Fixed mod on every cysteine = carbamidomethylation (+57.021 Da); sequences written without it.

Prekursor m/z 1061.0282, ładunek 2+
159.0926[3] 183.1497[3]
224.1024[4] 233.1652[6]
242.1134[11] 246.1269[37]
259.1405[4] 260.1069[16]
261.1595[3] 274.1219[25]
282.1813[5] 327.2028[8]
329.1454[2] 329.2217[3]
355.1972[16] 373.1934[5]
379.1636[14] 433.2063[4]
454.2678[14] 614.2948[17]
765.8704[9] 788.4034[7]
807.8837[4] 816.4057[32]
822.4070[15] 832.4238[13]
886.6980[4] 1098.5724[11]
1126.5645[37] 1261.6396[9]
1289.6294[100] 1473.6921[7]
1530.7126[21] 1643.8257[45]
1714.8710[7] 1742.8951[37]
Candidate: FLGDVFHPNVYPSGLVCIS
Conf.: near certain, 99%
Modifications: only the fixed ones
Precursor mass error: +0.8 ppm
Explained intensity: 91%
Protein match: Ubiquitin-conjugating enzyme E2 2 (SMACR_03099, A0A8S8ZGY9)
Protein positions: 74-92
Protein's organism: Sordaria macrospora
Peak assignments: int. PSG-18 (224.1024), a2 (233.1652), int. PSG (242.1134), int. CI-28 (246.1269), int. VC (260.1069), b2 (261.1595), int. CI (274.1219), int. PSGL (355.1972), y3 (379.1636), b4 (433.2063), int. PSGLV (454.2678), int. PSGLVC (614.2948), b14^2 (765.8704), a7 (788.4034), b7 (816.4057), b15^2 (822.4070), y8 (832.4238), a10 (1098.5724), b10 (1126.5645), a11 (1261.6396), b11 (1289.6294), b13 (1473.6921), b14 (1530.7126), b15 (1643.8257), b16 (1742.8951)

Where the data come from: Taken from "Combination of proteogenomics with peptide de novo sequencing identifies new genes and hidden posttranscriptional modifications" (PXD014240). Sample species: Sordaria macrospora. Sample conditions: strain: R19027 (wild type); genotype: wild type; genome: PRJNA391581; material: mycelium; time: 7 days; medium: BMM liquid medium; method: trypsin digestion, pH 8. The proteins underwent trypsin digestion.